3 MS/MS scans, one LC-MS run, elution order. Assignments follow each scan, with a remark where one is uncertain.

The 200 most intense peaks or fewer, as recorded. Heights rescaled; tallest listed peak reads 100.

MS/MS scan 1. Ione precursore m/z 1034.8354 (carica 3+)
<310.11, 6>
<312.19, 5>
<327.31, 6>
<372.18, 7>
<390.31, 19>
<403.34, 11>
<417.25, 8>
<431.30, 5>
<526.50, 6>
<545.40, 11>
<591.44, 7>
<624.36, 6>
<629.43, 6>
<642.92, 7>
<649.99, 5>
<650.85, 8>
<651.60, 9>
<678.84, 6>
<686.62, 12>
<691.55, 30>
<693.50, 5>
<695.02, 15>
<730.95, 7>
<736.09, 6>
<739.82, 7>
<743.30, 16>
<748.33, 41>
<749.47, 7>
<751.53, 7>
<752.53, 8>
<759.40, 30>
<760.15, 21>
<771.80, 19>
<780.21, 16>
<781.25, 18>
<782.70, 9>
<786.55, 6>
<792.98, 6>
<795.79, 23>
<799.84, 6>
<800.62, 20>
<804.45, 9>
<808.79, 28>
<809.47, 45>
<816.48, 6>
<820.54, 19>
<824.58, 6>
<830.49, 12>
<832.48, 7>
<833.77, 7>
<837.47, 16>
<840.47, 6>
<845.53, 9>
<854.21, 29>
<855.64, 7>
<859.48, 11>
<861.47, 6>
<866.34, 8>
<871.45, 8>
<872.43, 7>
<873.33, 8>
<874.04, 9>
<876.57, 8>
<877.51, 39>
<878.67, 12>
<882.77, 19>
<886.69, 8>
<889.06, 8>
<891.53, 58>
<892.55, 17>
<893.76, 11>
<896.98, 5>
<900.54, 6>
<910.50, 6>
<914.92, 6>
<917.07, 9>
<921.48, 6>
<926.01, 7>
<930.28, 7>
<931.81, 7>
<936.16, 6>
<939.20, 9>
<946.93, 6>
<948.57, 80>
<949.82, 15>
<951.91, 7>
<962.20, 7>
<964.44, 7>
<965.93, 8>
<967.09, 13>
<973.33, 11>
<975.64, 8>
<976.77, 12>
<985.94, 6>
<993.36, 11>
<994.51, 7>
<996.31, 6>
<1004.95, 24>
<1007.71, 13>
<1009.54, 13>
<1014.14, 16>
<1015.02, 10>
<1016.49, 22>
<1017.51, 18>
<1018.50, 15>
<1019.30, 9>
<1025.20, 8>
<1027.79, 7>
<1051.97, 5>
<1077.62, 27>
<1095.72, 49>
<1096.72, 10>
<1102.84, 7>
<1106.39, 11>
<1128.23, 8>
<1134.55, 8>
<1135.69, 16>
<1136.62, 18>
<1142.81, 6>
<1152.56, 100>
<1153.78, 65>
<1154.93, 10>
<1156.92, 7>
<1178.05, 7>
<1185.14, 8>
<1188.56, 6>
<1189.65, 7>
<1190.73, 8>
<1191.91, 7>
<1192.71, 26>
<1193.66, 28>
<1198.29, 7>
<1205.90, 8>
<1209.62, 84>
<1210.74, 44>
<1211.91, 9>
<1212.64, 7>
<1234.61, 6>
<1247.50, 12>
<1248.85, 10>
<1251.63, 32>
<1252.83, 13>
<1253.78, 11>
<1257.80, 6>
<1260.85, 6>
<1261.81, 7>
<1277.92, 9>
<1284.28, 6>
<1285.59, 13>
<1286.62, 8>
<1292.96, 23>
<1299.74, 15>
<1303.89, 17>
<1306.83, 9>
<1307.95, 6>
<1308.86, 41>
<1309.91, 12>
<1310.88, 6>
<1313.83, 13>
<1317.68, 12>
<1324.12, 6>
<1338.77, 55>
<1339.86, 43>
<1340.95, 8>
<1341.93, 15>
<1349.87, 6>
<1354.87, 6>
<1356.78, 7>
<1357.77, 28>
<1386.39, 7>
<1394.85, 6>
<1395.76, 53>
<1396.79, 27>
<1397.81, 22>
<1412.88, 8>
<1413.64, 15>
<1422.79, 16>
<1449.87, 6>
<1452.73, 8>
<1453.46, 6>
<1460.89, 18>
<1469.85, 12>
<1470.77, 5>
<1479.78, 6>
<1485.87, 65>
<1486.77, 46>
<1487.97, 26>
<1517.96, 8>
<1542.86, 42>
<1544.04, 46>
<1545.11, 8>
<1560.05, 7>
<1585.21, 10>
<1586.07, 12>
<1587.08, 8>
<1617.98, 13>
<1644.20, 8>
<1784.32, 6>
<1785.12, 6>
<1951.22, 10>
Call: FLEEAK(+58.01)NHYQAEVFSVNFAESEEAKK (35%)
Explained peaks:
b3 390.31
y6 691.55
y13++ 743.30
b6-NH3 759.40
y14++ 792.98
b13-H2O++ 800.62
b13++ 809.47
y7 820.54
y8 891.53
y8 isotope 892.55
b8-H2O 1009.54
y10 1152.56
b9 1190.73
b9 isotope 1191.91
y11 1251.63
y11 isotope 1252.83
y22++ 1292.96
y12 1338.77
y12 isotope 1339.86
y13 1485.87
y13 isotope 1486.77
b13 1617.98

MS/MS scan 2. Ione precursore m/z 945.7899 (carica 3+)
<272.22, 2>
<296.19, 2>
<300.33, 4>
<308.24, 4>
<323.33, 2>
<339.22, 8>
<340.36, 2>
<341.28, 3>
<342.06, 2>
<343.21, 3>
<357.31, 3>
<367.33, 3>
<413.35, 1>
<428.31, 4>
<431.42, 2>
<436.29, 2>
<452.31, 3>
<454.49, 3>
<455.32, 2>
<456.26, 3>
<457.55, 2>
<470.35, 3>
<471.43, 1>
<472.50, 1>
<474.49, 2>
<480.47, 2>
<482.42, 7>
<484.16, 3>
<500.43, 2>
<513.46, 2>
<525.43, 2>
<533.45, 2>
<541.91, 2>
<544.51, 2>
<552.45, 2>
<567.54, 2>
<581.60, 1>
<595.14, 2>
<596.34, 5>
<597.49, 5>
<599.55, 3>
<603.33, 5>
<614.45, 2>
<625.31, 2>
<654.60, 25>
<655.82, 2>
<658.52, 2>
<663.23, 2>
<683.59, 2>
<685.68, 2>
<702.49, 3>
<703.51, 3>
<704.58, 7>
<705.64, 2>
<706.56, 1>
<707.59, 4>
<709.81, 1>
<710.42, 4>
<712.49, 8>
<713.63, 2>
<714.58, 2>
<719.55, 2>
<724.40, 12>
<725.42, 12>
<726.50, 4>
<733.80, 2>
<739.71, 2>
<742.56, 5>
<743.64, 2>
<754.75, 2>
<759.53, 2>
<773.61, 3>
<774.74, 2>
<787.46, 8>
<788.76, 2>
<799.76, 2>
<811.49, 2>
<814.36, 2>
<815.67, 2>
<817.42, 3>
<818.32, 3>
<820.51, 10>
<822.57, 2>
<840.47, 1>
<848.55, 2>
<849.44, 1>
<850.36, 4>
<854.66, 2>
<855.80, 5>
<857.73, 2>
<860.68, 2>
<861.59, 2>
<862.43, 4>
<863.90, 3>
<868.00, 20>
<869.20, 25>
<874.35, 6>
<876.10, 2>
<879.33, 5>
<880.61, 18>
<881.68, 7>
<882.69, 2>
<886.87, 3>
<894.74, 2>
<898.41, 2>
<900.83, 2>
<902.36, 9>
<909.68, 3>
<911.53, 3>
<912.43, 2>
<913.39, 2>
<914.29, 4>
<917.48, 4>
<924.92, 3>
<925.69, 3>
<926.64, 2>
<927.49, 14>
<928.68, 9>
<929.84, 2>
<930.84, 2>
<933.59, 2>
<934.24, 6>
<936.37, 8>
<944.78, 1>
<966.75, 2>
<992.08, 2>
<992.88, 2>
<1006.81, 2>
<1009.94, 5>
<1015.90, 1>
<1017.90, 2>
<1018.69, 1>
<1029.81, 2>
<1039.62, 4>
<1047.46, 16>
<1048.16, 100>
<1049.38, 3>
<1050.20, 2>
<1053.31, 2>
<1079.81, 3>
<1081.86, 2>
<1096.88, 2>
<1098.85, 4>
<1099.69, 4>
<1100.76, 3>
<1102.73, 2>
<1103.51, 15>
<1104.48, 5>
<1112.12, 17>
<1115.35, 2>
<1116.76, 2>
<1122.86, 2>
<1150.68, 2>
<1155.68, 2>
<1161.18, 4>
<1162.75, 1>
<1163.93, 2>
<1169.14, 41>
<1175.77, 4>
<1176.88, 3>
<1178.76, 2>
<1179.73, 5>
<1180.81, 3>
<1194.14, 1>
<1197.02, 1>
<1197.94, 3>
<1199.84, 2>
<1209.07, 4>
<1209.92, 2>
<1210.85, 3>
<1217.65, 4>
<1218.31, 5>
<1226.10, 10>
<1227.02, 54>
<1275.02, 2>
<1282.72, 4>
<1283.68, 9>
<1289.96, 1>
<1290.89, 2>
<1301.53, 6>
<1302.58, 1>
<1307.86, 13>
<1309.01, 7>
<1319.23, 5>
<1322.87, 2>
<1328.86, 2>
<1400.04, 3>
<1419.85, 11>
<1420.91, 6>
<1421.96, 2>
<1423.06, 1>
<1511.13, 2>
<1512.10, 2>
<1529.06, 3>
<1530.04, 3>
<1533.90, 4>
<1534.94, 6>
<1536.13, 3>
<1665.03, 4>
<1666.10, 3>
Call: EAALNNQ(+0.98)PMQVMAEPSNEPAPALFHK (60%) or EAALNN(+0.98)QPMQVMAEPSNEPAPALFHK (15%) or EAALNNQPMQ(+0.98)VMAEPSNEPAPALFHK (15%)
The site of the modification is ambiguous.
Explained peaks (first sequence):
b3 272.22
y3 431.42
y12++ 654.60
y6 712.49
y6 isotope 713.63
b7-H2O 724.40
y8 880.61
y8 isotope 881.68
y17++ 933.59
y19++ 1047.46
y20-H2O++ or y20-NH3++ 1103.51
y20++ 1112.12
y21++ 1169.14
y11 1210.85
y22++ 1226.10
y23++ 1282.72
y12 1307.86
y12 isotope 1309.01
y13-NH3 1419.85
y13-NH3 isotope 1420.91

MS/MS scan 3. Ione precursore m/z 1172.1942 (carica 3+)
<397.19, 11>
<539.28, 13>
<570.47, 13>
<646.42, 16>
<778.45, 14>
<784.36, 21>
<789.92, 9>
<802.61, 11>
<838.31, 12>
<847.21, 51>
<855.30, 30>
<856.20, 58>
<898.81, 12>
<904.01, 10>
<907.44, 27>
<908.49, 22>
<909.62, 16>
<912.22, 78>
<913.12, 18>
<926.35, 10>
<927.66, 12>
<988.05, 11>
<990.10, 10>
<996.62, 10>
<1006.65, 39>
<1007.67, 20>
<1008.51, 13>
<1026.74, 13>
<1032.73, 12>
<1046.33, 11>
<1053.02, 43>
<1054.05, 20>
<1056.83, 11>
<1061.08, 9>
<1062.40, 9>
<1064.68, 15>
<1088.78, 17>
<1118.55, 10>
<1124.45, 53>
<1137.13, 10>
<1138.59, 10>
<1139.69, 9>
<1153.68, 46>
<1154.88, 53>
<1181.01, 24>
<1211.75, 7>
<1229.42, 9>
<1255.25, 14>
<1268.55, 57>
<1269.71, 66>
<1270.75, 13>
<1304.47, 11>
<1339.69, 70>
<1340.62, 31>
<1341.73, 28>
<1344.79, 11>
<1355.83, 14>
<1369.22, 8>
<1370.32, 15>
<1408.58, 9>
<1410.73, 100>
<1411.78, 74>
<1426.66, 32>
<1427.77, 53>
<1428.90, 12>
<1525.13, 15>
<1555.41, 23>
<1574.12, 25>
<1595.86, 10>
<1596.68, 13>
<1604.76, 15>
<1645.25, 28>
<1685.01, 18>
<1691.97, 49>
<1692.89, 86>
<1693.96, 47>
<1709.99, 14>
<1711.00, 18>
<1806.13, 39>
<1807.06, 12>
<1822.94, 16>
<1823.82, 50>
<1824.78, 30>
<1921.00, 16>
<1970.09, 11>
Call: none found

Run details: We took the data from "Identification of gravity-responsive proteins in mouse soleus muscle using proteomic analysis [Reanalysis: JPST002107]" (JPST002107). The sample was taken from Mus musculus. The proteins had been digested by trypsin. MS/MS on LTQ Orbitrap Elite, fragmentation by CID. MS2 resolution: low (0.5 m/z tolerance).